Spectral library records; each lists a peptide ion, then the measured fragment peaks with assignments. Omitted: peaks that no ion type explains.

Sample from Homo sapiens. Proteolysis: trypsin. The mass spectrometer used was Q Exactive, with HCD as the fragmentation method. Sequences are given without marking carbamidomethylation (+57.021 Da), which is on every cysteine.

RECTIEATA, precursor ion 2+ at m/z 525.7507
102.056 25 immonium E
173.093 42 y2-H2O
183.077 5 int EA-H2O
191.103 65 y2
201.087 14 int EA
243.134 4 int IE
244.130 25 y3-H2O
265.114 3 b4-H2O^2
274.119 3 b4^2
284.125 7 int EAT-H2O
286.151 3 b2
302.135 2 int EAT
321.655 6 b5-H2O^2
330.662 7 b5^2
373.173 4 y4-H2O
395.184 7 b6^2
446.183 3 b3
481.227 7 b8^2
516.743 13 precursor-H2O^2
519.233 4 a4
529.217 7 b4-H2O
547.231 29 b4
632.320 18 a5
660.315 45 b5
761.362 17 a6
772.329 4 b6-NH3
789.357 100 b6
832.399 22 a7
860.394 54 b7
Confidence in the match: 99%